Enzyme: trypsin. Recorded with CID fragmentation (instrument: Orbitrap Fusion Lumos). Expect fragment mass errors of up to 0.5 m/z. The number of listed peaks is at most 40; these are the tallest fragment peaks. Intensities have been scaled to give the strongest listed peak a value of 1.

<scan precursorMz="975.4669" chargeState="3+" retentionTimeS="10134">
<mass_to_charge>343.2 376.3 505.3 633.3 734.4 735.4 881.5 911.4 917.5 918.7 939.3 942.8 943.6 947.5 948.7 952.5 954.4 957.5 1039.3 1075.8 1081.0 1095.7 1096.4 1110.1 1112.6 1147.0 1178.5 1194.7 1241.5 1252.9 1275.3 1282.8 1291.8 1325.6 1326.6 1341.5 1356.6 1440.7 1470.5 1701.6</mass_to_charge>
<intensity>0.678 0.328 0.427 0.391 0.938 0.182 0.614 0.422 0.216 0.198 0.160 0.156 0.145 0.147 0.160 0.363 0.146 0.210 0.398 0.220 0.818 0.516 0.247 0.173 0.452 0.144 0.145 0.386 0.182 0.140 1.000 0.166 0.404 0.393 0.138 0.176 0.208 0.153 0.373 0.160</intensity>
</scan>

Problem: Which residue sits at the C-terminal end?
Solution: That is lysine (K).

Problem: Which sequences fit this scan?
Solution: (+229.16)-LPPPPGEC(+57.02)TFDQDEC(+57.02)AFTQEK(+229.16)
Probability correct: 0.99

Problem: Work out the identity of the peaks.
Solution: 343.2 is b1, 376.3 is y1, 505.3 is y2, 633.3 is y3, 734.4 is y4, 735.4 is y4 M+1, 881.5 is y5, 917.5 is b7, 952.5 is y6, 1095.7 is b17^2, 1112.6 is y7, 1178.5 is b9, 1194.7 is y18^2, 1241.5 is y8, 1275.3 is b20^2, 1282.8 is y20-18^2, 1291.8 is y20^2, 1325.6 is b10, 1326.6 is b10 M+1, 1356.6 is y9, 1440.7 is b11

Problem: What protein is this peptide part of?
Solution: MAM domain-containing protein 2 (Mamdc2, Q8CG85), residues 502 to 522.